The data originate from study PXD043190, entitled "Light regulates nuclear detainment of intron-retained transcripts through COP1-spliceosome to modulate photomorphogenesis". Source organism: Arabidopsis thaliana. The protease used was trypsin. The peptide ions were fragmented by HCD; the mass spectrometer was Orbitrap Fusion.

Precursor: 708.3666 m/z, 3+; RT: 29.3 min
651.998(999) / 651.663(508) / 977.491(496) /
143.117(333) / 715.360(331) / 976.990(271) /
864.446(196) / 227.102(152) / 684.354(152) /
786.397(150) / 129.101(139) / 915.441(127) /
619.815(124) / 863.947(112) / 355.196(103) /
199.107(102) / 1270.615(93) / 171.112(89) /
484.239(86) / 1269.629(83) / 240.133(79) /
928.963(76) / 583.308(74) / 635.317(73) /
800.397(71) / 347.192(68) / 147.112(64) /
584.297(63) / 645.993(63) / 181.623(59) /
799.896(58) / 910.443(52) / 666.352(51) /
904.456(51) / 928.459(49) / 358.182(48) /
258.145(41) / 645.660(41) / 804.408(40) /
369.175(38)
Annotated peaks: y1 +K at 147.112, y3 +AE at 347.192, y7 at 715.360, y7^2 at 358.182, y8 +A at 786.397, y9 +E at 915.441, y12 +PEK at 1269.629, y12^2 at 635.317, y15^2 +EVT at 799.896, y16^2 +K at 863.947, y17^2 +E at 928.459, y18^2 +P at 976.990, y18^3 at 651.663, b2 +AV at 171.112, y1-18 at 129.101, y2-18 at 258.145, a2 at 143.117, internal APA at 240.133, internal PEK at 355.196, internal EAPA at 369.175, internal PEKE at 484.239, internal PEKEV at 583.308, internal PEKEVT at 684.354, y18^3+i at 651.998, y15^2+i at 800.397, y16^2+i at 864.446, y17^2+i at 928.963, y18^2+i at 977.491
Candidate: AVPEKEVTPEKEAPAAEAEK
Probability correct: 99%
Formula: C92H151N23O34
Monoisotopic mass: 2122.0794 Da
Intensity explained: 85%
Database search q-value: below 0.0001
Neutral mass: 2122.078 Da
Residues whose order the peaks leave open: A1-V2, E6-T8, P9-K11, P14-E17, A18-E19